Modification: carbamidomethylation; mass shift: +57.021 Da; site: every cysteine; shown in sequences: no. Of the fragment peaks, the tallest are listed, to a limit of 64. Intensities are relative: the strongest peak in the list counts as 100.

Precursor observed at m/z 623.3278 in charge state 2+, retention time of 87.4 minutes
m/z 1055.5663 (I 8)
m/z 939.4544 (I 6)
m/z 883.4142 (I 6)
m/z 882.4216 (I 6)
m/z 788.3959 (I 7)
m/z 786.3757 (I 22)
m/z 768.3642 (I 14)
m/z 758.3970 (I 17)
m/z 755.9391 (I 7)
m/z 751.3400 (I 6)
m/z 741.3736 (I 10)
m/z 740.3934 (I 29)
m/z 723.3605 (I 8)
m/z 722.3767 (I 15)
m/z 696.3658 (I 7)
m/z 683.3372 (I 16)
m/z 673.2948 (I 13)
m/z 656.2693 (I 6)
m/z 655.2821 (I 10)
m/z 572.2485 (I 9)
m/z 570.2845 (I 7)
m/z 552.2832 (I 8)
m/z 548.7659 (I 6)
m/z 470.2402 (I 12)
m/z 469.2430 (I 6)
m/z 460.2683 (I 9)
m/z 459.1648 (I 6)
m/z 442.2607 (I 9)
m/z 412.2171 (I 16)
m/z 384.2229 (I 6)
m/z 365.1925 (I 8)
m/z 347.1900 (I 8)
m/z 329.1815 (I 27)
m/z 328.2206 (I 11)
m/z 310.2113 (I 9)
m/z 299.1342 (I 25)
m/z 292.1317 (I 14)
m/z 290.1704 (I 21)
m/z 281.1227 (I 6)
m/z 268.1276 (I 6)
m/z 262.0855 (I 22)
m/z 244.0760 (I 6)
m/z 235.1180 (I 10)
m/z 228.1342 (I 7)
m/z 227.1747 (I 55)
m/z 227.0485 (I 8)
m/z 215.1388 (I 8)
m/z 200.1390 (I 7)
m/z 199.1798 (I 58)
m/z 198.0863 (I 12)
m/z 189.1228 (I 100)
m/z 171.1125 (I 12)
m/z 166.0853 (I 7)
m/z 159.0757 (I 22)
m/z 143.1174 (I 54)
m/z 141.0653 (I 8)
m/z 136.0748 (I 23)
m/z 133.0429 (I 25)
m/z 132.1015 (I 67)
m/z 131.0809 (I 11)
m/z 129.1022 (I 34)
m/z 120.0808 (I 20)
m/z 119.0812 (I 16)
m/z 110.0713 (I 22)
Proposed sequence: ILTCPSNLGTGL
P(correct): 99%
Mods: only the fixed ones; Explained intensity: 64%; Bonds covered: 8 of 11; Observed mass: 1244.641 Da
Ion assignments: y(1) at 132.1015 | y(2) at 189.1228 | y(3) at 290.1704 | y(4) at 347.1900 | y(5) at 460.2683 | y(8) at 758.3970 | b(2) at 227.1747 | b(3) at 328.2206 | b(7) at 786.3757 | y(2)-H2O at 171.1125 | y(4)-H2O at 329.1815 | y(5)-H2O at 442.2607 | y(8)-H2O at 740.3934 | y(8)-NH3 at 741.3736 | b(3)-H2O at 310.2113 | b(4)-H2O at 470.2402 | b(7)-H2O at 768.3642 | b(8)-NH3 at 882.4216 | b(9)-NH3 at 939.4544 | a(2) at 199.1798 | int(GT-CO) at 131.0809 | int(GT-H2O) at 141.0653 | int(GT) at 159.0757 | int(NL-CO) at 200.1390 | int(LT) at 215.1388 | int(NL) at 228.1342 | int(TC) at 262.0855 | int(PSN-H2O) at 281.1227 | int(PSN) at 299.1342 | int(PSNL) at 412.2171 | int(CPSN) at 459.1648 | int(PSNLGT) at 570.2845 | C(cam) immonium at 133.0429

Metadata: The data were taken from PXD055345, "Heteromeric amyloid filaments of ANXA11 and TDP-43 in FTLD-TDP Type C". Sample: Homo sapiens. Experimental condition: material: prefrontal cortex, sarkosyl-insoluble filament extract; clinical group: FTLD-TDP type C; extract: sarkosyl-insoluble, chymotrypsin digest; fraction: 5. Proteolytic enzyme: chymotrypsin. Spectra from Q Exactive Plus, fragmentation method HCD.